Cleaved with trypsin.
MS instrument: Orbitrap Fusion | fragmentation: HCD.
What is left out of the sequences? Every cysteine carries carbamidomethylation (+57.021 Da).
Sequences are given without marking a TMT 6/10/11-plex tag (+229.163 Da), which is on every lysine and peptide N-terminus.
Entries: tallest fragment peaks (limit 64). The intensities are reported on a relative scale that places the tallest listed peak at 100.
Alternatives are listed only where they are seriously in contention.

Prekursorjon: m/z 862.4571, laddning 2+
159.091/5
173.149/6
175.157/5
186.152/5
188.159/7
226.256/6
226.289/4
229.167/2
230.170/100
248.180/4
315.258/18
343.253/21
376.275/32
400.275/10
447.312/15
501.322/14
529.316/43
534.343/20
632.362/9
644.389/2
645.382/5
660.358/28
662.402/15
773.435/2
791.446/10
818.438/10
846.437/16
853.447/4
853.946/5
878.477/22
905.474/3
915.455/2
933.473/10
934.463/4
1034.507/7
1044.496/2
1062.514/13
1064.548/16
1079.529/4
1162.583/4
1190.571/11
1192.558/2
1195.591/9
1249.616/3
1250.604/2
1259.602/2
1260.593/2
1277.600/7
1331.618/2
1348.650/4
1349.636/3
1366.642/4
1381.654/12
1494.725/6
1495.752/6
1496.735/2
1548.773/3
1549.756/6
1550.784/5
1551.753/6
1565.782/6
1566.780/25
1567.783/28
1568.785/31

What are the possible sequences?
LGEMWSEQSAK
Confidence: 0.99

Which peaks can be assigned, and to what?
[(376.275, "y1"), (447.312, "y2"), (534.343, "y3"), (662.402, "y4"), (791.446, "y5"), (878.477, "y6"), (1064.548, "y7"), (1195.591, "y8"), (1381.654, "y10"), (343.253, "b1"), (400.275, "b2"), (529.316, "b3"), (660.358, "b4"), (846.437, "b5"), (933.473, "b6"), (1062.514, "b7"), (1190.571, "b8"), (1277.600, "b9"), (1348.650, "b10"), (644.389, "y4-18"), (645.382, "y4-17"), (773.435, "y5-18"), (915.455, "b6-18"), (1044.496, "b7-18"), (1259.602, "b9-18"), (1331.618, "b10-17"), (315.258, "a1"), (501.322, "a3"), (632.362, "a4"), (818.438, "a5"), (905.474, "a6"), (853.447, "p-18^2"), (853.946, "p-17^2"), (159.091, "Imm-W"), (230.170, "intact tag")]

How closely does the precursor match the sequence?
Theory gives m/z 862.4581; the error is then -1.2 ppm.

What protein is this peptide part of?
High mobility group protein B2 (HMGB2, P26583), residues 129 to 139.

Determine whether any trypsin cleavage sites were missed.
None were missed.